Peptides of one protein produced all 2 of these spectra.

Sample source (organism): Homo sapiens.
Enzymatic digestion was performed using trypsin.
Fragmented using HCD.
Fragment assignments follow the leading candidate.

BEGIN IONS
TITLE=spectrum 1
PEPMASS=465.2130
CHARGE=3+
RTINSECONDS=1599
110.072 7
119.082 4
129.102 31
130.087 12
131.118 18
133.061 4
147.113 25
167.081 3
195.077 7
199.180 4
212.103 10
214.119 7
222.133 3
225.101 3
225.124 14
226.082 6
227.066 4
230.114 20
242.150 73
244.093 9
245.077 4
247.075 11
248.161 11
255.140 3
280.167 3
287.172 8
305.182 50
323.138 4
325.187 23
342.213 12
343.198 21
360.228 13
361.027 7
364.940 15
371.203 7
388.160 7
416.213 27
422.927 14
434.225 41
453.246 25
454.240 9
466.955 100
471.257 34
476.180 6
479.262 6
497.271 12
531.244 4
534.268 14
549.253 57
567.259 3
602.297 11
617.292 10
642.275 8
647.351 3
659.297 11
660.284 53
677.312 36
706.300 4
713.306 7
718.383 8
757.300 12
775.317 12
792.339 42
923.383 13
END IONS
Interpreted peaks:
147.11	y1 +K
248.16	y2 +T
305.18	y3 +G
434.23	y4 +E
549.25	y5 +D
677.31	y6 +Q
792.34	y7 +D
923.38	y8 +M
242.15	b2 +LQ
343.20	b3 +T
471.26	b4 +Q
602.30	b5 +M
129.10	y1-H2O
130.09	y1-NH3
287.17	y3-H2O
416.21	y4-H2O
531.24	y5-H2O
659.30	y6-H2O
660.28	y6-NH3
775.32	y7-NH3
388.16	y7-NH3^2
225.12	b2-NH3
325.19	b3-H2O
453.25	b4-H2O
212.10	int(QT-H2O)
227.07	int(DE-H2O)
230.11	int(QT)
244.09	int(DQ)
245.08	int(DE)
247.08	int(MD)
476.18	int(TQMD)
Sequence: LQTQMDQDEGTK
Estimated confidence: confident
Runners-up: n/a

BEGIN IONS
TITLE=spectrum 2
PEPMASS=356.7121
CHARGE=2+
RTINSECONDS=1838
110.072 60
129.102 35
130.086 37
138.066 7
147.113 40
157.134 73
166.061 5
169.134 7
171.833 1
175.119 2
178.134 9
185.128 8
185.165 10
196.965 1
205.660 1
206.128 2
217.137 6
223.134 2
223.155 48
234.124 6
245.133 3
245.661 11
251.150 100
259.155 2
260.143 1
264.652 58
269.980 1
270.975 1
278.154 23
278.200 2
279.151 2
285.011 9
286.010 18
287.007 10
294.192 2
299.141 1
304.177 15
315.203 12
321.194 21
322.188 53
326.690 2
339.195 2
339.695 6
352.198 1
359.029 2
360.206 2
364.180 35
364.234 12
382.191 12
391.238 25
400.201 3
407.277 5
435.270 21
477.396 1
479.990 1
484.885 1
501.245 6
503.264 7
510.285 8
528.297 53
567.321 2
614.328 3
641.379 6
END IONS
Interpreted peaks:
147.11	y1 +K
278.15	y2 +M
391.24	y3 +L
528.30	y4 +H
264.65	y4^2
641.38	y5 +L
321.19	y5^2
185.13	b2 +AL
322.19	b3 +H
435.27	b4 +L
129.10	y1-H2O
130.09	y1-NH3
260.14	y2-H2O
510.29	y4-H2O
304.18	b3-H2O
157.13	a2
294.19	a3
407.28	a4
217.14	int(LM-CO)
223.16	int(LH-CO)
245.13	int(LM)
251.15	int(LH)
364.23	int(LHL)
382.19	int(HLM)
110.07	immonium H
Sequence: ALHLMK
Estimated confidence: confident
Runners-up: n/a

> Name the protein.
Conserved oligomeric Golgi complex subunit 3 (COG3, Q96JB2).

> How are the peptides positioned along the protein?
LQTQMDQDEGTK (115-126), ALHLMK (259-264).

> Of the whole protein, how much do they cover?
The peptides cover 18 of the 828 residues, i.e. 2%.